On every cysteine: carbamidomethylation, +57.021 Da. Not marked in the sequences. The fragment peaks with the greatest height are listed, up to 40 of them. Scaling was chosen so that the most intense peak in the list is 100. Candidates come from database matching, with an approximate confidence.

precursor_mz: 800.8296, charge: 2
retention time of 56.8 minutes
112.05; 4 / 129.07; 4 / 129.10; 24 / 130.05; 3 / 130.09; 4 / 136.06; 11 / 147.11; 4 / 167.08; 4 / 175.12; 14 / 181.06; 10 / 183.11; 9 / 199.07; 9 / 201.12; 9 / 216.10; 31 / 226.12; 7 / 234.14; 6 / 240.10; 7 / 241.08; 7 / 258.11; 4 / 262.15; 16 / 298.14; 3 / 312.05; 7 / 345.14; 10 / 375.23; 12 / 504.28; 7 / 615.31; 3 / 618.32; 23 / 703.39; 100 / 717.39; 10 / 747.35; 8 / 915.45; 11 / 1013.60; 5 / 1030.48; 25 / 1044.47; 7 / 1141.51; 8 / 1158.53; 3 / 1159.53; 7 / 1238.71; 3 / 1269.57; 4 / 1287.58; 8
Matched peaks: 175.12 y1 +R, 262.15 y2 +S, 375.23 y3 +L, 504.28 y4 +E, 618.32 y5 +N, 717.39 y6 +V, 216.10 b2 +SQ, 345.14 b3 +E, 915.45 y8-H3PO4, 1030.48 y9-H3PO4, 1158.53 y10-H3PO4, 1287.58 y11-H3PO4, 199.07 b2-NH3
Likeliest peptide: SQEQDS(ph)EVNELSR
Match probability: 99%
Alternative assignments: n/a
Molecular formula: C59H98N19O31P; Monoisotopic mass: 1599.6414 Da; Explained intensity: 40%; Cleavages seen: 8 of 12; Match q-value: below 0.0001; Measured neutral mass: 1599.645 Da

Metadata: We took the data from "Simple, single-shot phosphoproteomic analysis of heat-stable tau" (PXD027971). Organisms in this study: Macaca mulatta and Rattus norvegicus. The sample: material: dorsolateral prefrontal cortex; time: 15.5 years of age; age group: young; extract: heat-stable fraction, TiO2 phosphopeptide enrichment. Protease for the digest: trypsin. Acquisition was done on Q Exactive.